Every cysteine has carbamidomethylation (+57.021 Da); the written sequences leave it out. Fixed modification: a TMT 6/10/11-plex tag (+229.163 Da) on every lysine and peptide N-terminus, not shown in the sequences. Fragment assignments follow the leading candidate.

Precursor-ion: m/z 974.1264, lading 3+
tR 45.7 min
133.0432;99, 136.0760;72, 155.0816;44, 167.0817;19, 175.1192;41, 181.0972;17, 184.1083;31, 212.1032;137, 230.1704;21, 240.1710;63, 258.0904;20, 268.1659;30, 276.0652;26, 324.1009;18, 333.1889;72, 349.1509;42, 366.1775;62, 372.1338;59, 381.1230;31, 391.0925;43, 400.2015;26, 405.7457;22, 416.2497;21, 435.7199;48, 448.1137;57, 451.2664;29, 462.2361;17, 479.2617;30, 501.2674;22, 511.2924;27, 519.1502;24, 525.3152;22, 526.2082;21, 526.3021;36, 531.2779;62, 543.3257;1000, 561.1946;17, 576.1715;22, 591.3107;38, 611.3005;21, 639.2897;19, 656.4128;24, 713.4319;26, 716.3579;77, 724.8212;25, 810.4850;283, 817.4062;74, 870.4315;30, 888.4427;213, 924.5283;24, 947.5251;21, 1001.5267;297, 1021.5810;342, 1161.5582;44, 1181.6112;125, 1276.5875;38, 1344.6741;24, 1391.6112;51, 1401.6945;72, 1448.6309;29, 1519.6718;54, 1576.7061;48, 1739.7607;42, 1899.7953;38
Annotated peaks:
175.1192: y1
333.1889: y3
543.3257: y5
656.4128: y6
713.4319: y7
810.4850: y8
405.7457: y8++
924.5283: y9
1021.5810: y10
511.2924: y10++
1181.6112: y11
591.3107: y11++
1344.6741: y12
1401.6945: y13
416.2497: b1
531.2779: b2
716.3579: b4
817.4062: b5
888.4427: b6
1001.5267: b7
1161.5582: b8
1276.5875: b9
1391.6112: b10
1448.6309: b11
1519.6718: b12
1576.7061: b13
1739.7607: b14
1899.7953: b15
525.3152: y5-H2O
526.3021: y5-NH3
870.4315: b6-H2O
155.0816: int PG
184.1083: int PN-CO
212.1032: int PN
258.0904: int CP
268.1659: int PGI
276.0652: int CD
324.1009: int YC
349.1509: int GAGY
366.1775: int PNPG
372.1338: int CPN
381.1230: int GYC
391.0925: int CDD
448.1137: int CDDG
479.2617: int PNPGI
133.0432: imm(C(cam))
136.0760: imm(Y)
230.1704: cleaved tag
First choice: WDGQTAICDDGAGYCPNPGIPIGTR (99%)
Modified residues: only the fixed ones
Chemical formula: C122[13C]4H191N34[15N]O41S2
Intensity explained: 91%
Neutral mass: 2919.357 Da
Order not fixed by the main ion series: G3-Q4, P21-I22, G23-T24

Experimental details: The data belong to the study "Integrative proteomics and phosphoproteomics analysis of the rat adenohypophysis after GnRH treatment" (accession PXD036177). In terms of species, the sample is from Rattus norvegicus. Recorded for this sample: material: adenohypophysis; multiplexed conditions: negative control and GnRH (gonadorelin) treated. Digestion of the proteins employed trypsin. Which instrument and fragmentation? Q Exactive HF and HCD.